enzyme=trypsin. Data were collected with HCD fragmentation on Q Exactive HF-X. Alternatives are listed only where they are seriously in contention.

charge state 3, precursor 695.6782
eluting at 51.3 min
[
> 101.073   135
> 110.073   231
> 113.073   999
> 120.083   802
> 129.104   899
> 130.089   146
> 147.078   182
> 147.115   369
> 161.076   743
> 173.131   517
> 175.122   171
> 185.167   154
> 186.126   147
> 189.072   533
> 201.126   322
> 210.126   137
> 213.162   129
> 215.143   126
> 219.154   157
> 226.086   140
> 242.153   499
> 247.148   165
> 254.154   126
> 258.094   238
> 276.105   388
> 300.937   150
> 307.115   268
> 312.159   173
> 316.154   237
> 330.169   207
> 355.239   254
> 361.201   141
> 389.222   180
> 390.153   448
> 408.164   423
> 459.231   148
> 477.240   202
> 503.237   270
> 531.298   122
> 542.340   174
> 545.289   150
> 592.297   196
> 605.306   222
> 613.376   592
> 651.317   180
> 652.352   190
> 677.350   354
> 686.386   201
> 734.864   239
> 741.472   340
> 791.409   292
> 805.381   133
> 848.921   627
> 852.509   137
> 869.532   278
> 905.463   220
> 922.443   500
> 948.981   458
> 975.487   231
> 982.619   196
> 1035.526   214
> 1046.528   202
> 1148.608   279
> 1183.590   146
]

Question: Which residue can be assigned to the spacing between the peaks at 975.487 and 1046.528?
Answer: The interval measures 71.041 and matches alanine (A), residue mass 71.037.

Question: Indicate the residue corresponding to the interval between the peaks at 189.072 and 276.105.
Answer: Gap of 87.033 observed, consistent with residue mass 87.032 for serine (S).

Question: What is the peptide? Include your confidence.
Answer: {"GMSLDIDGLHAGIEASEGGKQ": "99%"}

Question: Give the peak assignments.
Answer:
| m/z | ion |
|---|---|
| 147.078 | y1 |
| 389.222 | y4 |
| 805.381 | y8 |
| 975.487 | y10 |
| 1046.528 | y11 |
| 1183.590 | y12 |
| 592.297 | y12^2+ |
| 677.350 | y14^2+ |
| 734.864 | y15^2+ |
| 791.409 | y16^2+ |
| 848.921 | y17^2+ |
| 905.463 | y18^2+ |
| 948.981 | y19^2+ |
| 189.072 | b2 |
| 276.105 | b3 |
| 258.094 | b3-H2O |
| 161.076 | a2 |
| 316.154 | int SLD |
| 101.073 | Q immonium |
| 110.073 | H immonium |
Apparently also in the isolation window: IQLISTEGEFPR (2+), giving y1 175.122, b2 242.153, b3 355.239, y8 922.443, y9 1035.526, y10 1148.608